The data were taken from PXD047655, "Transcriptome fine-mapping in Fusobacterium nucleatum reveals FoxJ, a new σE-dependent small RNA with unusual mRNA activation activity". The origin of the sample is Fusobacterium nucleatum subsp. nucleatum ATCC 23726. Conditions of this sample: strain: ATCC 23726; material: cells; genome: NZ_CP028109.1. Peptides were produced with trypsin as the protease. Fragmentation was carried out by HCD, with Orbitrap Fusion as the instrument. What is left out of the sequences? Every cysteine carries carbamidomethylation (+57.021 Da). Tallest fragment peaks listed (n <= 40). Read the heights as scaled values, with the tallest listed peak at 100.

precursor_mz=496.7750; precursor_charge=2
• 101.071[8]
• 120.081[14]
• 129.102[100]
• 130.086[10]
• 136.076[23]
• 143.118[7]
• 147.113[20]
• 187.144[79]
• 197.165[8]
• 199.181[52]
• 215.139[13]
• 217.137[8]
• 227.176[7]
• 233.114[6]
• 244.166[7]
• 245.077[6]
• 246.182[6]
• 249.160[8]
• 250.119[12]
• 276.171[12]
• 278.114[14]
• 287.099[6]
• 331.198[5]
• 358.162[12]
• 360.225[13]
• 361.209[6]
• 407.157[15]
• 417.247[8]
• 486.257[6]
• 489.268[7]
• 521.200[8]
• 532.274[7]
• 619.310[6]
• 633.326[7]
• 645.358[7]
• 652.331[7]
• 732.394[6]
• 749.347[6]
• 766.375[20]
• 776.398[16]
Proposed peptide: LINYENVK
Confidence: 0.85
Not ruled out: IINYENVK (prob. 0.15)
Mass alone cannot separate the I and L versions.
Modifications: none
Share of listed intensity explained: 51%
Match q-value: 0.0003
Protein match: Threonine/alanine tRNA ligase second additional domain protein (HMPREF0397_2077, D5RFU2)
Protein's organism: Fusobacterium nucleatum
Neutral mass: 991.535 Da
Residues whose order the peaks leave open: none
Fragment matches under the best match: y1 at 147.113, y2 at 246.182, y3 at 360.225, y4 at 489.268, y5 at 652.331, y6 at 766.375, b2 at 227.176, b5 at 633.326, y1-H2O at 129.102, y1-NH3 at 130.086, y6-NH3 at 749.347, a2 at 199.181, int(NYE) at 407.157, int(NYEN) at 521.200, immonium Y at 136.076